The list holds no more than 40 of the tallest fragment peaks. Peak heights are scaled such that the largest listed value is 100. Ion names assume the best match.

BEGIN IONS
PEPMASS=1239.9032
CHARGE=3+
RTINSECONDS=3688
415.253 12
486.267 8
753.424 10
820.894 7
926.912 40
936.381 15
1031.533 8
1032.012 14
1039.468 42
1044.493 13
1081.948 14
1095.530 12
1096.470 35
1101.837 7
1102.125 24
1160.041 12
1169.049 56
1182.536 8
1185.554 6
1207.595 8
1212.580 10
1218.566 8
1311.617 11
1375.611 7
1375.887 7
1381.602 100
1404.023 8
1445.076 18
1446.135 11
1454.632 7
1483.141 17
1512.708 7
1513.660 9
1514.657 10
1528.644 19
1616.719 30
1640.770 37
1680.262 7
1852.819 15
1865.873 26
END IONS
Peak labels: 486.27 (b4) | 753.42 (b7) | 820.89 (b17²⁺) | 926.91 (y17²⁺) | 1039.47 (y19²⁺) | 1095.53 (b22²⁺) | 1096.47 (y10) | 1160.04 (b23-H2O²⁺) | 1169.05 (b23²⁺) | 1182.54 (y23²⁺) | 1207.60 (b12) | 1218.57 (p-CH4SO³⁺) | 1311.62 (b26²⁺) | 1381.60 (y13) | 1454.63 (y28²⁺) | 1483.14 (y29²⁺) | 1512.71 (b15) | 1528.64 (y14) | 1616.72 (y32²⁺) | 1640.77 (b17) | 1680.26 (b33²⁺) | 1852.82 (y17) | 1865.87 (b19)
Peptide call: VRTEPGIGPEGNM(ox)GTGAPQPNLM(ox)PSTPDSGMYSPSR - 90%
Modifications: oxidation on M13 and oxidation on M23
Monoisotopic mass: 3716.6869 Da
Bond coverage: 12 of 35
Protein: AT-rich interactive domain-containing protein 1A (Arid1a, A2BH40)
Measured neutral mass: 3716.688 Da
Order taken from the database: V1-E4, P5-I7, P9-N12, G14-T15, G16-A17, P18-Q19, P20-L22, P24-T26, P27-S33, P34-R36

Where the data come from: The sample material stems from Mus musculus. Sample details: strain: mouse embryonic stem cells; material: nuclear extract; treatment: DSSO cross-linking; extract: anti-ARID1A immunoprecipitation, high-pH reversed-phase fractionated. Protease used: trypsin. MS2 spectra: CID, acquired on Orbitrap Fusion Lumos.